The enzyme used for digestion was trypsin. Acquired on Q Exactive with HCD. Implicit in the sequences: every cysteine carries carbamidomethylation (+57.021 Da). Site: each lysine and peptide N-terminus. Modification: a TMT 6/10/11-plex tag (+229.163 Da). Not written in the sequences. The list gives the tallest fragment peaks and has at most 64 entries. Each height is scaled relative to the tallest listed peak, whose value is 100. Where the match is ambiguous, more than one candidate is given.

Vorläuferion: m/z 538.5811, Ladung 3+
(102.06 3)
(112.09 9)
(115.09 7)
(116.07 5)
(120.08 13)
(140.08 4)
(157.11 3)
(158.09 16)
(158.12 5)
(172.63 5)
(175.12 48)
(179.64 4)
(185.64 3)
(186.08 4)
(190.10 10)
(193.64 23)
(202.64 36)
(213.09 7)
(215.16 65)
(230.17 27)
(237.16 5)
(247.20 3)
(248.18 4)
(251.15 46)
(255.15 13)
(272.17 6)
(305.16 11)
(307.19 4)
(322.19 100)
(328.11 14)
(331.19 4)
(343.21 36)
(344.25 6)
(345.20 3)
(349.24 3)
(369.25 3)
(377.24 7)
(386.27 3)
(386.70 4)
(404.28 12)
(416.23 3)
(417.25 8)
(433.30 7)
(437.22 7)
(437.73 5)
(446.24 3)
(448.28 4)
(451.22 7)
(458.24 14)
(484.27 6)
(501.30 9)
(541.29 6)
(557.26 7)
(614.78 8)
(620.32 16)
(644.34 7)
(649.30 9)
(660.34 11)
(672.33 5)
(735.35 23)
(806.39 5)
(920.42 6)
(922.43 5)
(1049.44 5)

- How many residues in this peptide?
  11 amino acid residues.

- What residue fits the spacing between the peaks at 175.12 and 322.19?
  The match is phenylalanine (F): gap 147.07, residue mass 147.07.

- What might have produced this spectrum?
  RN(+0.98)GMM(+15.99)EPDDFR 95%; alternatively RN(+0.98)GM(+15.99)MEPDDFR 5%

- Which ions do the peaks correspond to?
  Imm-E at 102.06, Imm-R-NH3 at 112.09, Imm-F at 120.08, y1-H2O at 157.11, y1-NH3 at 158.09, y1 at 175.12, b1^2 at 193.64, cleaved tag at 230.17, b2^2 at 251.15, y2-NH3 at 305.16, y2 at 322.19, internal PDD at 328.11, b1 at 386.27, y3 at 437.22, b2-NH3 at 484.27, b2 at 501.30, b3-NH3 at 541.29, y5 at 649.30, b4-NH3 at 672.33, y9-CH4SO at 1049.44

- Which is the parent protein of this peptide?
  Alpha-actinin-3 (Actn3, O88990), residues 775 to 785.